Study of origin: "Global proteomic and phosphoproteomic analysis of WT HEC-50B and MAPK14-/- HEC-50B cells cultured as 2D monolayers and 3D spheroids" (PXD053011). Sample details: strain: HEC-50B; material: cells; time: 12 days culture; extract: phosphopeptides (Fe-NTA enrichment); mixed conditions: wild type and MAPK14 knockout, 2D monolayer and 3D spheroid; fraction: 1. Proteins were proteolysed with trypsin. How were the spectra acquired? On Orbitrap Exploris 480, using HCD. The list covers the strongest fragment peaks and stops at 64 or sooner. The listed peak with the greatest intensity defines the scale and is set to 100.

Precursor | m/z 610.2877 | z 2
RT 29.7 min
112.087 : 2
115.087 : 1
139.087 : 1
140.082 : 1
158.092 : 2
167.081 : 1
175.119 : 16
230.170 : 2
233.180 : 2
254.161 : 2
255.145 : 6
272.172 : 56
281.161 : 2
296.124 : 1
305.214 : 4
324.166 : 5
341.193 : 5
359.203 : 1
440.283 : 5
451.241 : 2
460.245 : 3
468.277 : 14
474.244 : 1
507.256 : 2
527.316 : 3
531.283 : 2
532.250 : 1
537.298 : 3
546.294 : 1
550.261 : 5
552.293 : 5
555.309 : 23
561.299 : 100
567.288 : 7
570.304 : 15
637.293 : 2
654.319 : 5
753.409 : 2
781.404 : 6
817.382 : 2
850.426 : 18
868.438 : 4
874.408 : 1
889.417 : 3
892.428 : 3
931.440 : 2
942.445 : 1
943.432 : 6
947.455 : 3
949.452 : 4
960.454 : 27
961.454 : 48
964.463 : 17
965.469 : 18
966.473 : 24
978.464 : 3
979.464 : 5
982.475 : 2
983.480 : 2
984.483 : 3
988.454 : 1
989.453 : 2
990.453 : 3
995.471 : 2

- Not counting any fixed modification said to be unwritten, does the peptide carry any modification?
  Yes, it is modified: a TMTpro tag on the N-terminus and phosphorylation on S5.

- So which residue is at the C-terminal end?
  R = arginine.

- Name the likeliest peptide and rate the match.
  1. (+304.21)-YSPES(+79.97)PR [high]

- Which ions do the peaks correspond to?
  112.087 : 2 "immonium R-NH3"
115.087 : 1 "?"
139.087 : 1 "?"
140.082 : 1 "?"
158.092 : 2 "y1-NH3"
167.081 : 1 "?"
175.119 : 16 "y1"
230.170 : 2 "?"
233.180 : 2 "?"
254.161 : 2 "y2-H2O"
255.145 : 6 "y2-NH3"
272.172 : 56 "y2"
281.161 : 2 "?"
296.124 : 1 "?"
305.214 : 4 "tag ion"
324.166 : 5 "?"
341.193 : 5 "y3-H3PO4"
359.203 : 1 "?"
440.283 : 5 "a1"
451.241 : 2 "?"
460.245 : 3 "?"
468.277 : 14 "b1"
474.244 : 1 "?"
507.256 : 2 "?"
527.316 : 3 "a2"
531.283 : 2 "?"
532.250 : 1 "?"
537.298 : 3 "b2-H2O"
546.294 : 1 "?"
550.261 : 5 "?"
552.293 : 5 "?"
555.309 : 23 "b2"
561.299 : 100 "parent-H3PO4^2"
567.288 : 7 "y5-H3PO4"
570.304 : 15 "?"
637.293 : 2 "?"
654.319 : 5 "y6-H3PO4"
753.409 : 2 "a4"
781.404 : 6 "b4"
817.382 : 2 "?"
850.426 : 18 "b5-H3PO4"
868.438 : 4 "?"
874.408 : 1 "?"
889.417 : 3 "?"
892.428 : 3 "?"
931.440 : 2 "?"
942.445 : 1 "?"
943.432 : 6 "?"
947.455 : 3 "?"
949.452 : 4 "?"
960.454 : 27 "?"
961.454 : 48 "?"
964.463 : 17 "?"
965.469 : 18 "?"
966.473 : 24 "?"
978.464 : 3 "?"
979.464 : 5 "?"
982.475 : 2 "?"
983.480 : 2 "?"
984.483 : 3 "?"
988.454 : 1 "?"
989.453 : 2 "?"
990.453 : 3 "?"
995.471 : 2 "?"

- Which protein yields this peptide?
  Coiled-coil domain-containing protein 86 (CCDC86, Q9H6F5), residues 109 to 115.

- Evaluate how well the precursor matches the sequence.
  The mass error is +0.2 ppm, as the calculated m/z is 610.2876.

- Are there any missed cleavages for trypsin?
  Missed cleavages: none.